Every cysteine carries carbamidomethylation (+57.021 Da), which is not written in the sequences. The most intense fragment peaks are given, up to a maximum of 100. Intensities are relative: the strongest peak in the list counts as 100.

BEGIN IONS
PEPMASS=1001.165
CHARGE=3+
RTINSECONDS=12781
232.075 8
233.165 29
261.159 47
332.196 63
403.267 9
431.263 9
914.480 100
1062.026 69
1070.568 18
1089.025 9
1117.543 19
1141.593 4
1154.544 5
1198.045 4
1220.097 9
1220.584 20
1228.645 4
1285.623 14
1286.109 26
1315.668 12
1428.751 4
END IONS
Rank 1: LFAVMGMQPVGYYDLSSAGVPVHSTAFR selected as M+1
Confidence: 45%
Other candidates: LFAVMGMEPVGYYDLSSAGVPVHSTAFR, 45%
More than one peptide fits the precursor and some of the fragments.
Observed mass: 3000.473 Da (M+1 peak)
What each peak is under the best match: 233.17 a(2), 261.16 b(2), 332.20 b(3), 403.27 a(4), 431.26 b(4), 914.48 y(8), 1062.03 y(20)^2, 1070.57 y(10), 1117.54 y(21)-17^2, 1220.10 y(23)^2, 1228.65 y(12), 1315.67 y(13), 1428.75 y(14)

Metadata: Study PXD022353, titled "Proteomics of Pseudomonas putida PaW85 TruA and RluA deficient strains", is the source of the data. The sample is from Pseudomonas putida KT2440. Recorded for this sample: strain: PaW85 (KT2440 isogenic); material: whole cells; genotype: wild type; medium: M9 glucose + casamino acids; time: mid-log phase. The protease here was trypsin. Recorded on LTQ Orbitrap XL.